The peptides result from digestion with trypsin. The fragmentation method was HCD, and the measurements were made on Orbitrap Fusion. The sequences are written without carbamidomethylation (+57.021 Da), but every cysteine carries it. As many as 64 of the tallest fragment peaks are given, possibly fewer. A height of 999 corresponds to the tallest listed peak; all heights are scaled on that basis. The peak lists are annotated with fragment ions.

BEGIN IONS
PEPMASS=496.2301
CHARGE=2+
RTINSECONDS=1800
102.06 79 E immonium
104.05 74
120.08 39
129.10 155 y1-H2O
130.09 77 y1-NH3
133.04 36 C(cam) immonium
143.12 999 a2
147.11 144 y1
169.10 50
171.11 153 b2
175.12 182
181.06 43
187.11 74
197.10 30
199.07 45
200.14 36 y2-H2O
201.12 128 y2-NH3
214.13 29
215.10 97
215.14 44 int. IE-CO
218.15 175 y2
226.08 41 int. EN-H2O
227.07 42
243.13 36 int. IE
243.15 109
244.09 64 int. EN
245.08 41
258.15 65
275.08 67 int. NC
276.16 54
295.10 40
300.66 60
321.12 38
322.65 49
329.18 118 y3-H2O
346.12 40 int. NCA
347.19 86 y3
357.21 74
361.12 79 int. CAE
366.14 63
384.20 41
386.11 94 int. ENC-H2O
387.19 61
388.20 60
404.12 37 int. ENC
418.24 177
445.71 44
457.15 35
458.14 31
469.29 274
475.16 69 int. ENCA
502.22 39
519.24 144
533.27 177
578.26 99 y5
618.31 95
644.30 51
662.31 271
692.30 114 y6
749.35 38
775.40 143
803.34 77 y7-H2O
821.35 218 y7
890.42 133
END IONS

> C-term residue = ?
K, that is, lysine.

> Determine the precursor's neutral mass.
The expression (m/z − 1.00728) × 2 evaluates to 990.446 Da.

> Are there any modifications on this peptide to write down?
No, there is none to report.

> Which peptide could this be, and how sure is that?
GIENCAEAK [0.99]

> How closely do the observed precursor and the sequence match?
theoretical_mz=496.2293; error=+1.6 ppm.

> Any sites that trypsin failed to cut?
Zero.

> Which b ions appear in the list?
b2.